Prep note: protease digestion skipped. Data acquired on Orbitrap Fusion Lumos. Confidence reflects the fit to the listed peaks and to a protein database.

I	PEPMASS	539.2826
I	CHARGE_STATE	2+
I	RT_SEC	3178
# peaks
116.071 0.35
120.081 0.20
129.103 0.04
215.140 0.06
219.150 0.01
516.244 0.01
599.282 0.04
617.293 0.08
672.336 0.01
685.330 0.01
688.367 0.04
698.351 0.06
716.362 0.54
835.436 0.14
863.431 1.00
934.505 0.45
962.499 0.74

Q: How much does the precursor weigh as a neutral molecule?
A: Computed: 1076.551 Da. Method: (m/z − 1.00728) × 2.

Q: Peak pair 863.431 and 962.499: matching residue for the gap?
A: The gap comes to 99.068. The residue that fits is valine (V), residue mass 99.068.

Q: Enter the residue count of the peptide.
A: The peptide has 9 residues.

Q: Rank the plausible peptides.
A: RETETVFVP (confidence 0.99)

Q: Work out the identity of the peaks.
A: 116.07 (y1), 215.14 (y2), 516.24 (b4), 617.29 (b5), 716.36 (b6), 863.43 (b7), 962.50 (b8), 599.28 (b5-18), 698.35 (b6-18), 688.37 (a6), 835.44 (a7), 934.51 (a8), 120.08 (immonium F)

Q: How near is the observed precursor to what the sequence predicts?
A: Compared with the calculated m/z (539.2824), the error amounts to +0.4 ppm.

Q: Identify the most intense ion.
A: m/z: 863.431 | Ion: b7 | Description: the first 7 residues (RETETVF), charge 1+